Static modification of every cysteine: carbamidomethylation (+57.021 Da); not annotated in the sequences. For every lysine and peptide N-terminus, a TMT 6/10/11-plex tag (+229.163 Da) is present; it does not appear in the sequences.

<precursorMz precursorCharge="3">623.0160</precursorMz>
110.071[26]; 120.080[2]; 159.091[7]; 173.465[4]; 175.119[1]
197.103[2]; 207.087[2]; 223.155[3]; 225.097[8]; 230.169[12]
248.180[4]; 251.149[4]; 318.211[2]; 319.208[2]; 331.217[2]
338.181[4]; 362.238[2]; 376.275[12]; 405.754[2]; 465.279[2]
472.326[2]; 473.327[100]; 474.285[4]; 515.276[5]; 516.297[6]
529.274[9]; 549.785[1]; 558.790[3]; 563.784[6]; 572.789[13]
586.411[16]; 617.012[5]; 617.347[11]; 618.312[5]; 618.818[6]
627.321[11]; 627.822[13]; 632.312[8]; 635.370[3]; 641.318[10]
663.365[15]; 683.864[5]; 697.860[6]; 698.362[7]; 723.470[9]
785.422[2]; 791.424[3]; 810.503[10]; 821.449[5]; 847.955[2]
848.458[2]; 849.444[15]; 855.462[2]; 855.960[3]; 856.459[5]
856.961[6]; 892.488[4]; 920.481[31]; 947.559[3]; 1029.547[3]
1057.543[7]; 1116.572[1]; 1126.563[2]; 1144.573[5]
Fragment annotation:
y1 +K: 376.275
y2 +P: 473.327
y3 +L: 586.411
y4 +H: 723.470
y4^2+: 362.238
y5 +S: 810.503
y5^2+: 405.754
y6 +H: 947.559
y6^2+: 474.285
b1 +T: 331.217
b3 +GQ: 516.297
b4 +F: 663.365
b5 +W: 849.444
b6 +A: 920.481
b7 +H: 1057.543
b7^2+: 529.274
b8 +S: 1144.573
b8^2+: 572.789
b9^2+ +H: 641.318
b10^2+ +L: 697.860
y6-18^2+: 465.279
b8-18: 1126.563
b8-18^2+: 563.784
b9-18^2+: 632.312
a4: 635.370
a5: 821.449
a6: 892.488
a7: 1029.547
a8: 1116.572
p-18^3+: 617.012
internal HS-28: 197.103
internal HS-18: 207.087
internal HL-28: 223.155
internal HS: 225.097
internal HL: 251.149
internal SHL: 338.181
Imm-H: 110.071
Imm-F: 120.080
Imm-W: 159.091
intact tag: 230.169
p-18^3+ iso1: 617.347
b10^2+ iso1: 698.362
Peptide call: TGQFWAHSHLPK (firm)
Error: -2.4 ppm; Explained intensity: 82%; From protein: acetylornithine transaminase (CTHT_0015760, G0S227); Position in protein: 284-295; Residues the ladder does not order: G2-Q3

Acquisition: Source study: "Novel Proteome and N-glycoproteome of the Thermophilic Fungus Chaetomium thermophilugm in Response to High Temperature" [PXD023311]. The sample under study is from Thermochaetoides thermophila. Experimental condition: strain: CGMCC 3.17990; material: mycelium; medium: CCM medium; time: 3 days growth; temperature: 30, 50 and 55 °C mixed in one TMT set; fraction: 7. The protease here was trypsin. Acquisition details: instrument Q Exactive Plus, fragmentation HCD.